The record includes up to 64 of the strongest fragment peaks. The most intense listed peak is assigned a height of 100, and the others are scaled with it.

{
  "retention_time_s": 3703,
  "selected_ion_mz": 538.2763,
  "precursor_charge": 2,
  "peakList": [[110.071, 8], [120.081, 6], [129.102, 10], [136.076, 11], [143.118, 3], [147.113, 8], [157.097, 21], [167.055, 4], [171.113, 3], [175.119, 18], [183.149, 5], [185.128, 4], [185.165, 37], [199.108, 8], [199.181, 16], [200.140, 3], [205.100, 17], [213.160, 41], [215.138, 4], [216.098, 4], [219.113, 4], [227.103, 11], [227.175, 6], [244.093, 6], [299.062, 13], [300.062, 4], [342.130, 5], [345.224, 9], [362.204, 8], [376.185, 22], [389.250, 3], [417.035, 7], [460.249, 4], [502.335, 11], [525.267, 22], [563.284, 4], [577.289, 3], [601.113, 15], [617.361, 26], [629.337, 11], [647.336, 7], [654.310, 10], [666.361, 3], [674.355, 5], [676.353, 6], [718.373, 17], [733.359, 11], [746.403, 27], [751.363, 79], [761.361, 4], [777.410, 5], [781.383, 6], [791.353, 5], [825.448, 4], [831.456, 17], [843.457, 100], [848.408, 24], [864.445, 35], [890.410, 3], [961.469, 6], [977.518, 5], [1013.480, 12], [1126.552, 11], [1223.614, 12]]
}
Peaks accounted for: 175.119 is y1+, 389.250 is y3+, 502.335 is y4+, 617.361 is y5+, 746.403 is y6+, 843.457 is y7+, 825.448 is y7-H2O+, 205.100 is a2+, 342.130 is internal PED
Candidate peptides:
* TMPEDITIR: 99%
Chemical formula: C45H78N12O16S | Precursor mass error: +0.1 ppm | Bonds covered: 6 of 8 | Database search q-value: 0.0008

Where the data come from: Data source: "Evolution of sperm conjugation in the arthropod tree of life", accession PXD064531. Conditions of this sample: organism: Cuerna striata; material: spermatostyles (pooled from several males); extract: SDS-PAGE gel slice, in-gel tryptic digest; fraction: gel slice 2. Enzyme used for proteolysis: trypsin. The mass spectrometer was Orbitrap Fusion Lumos.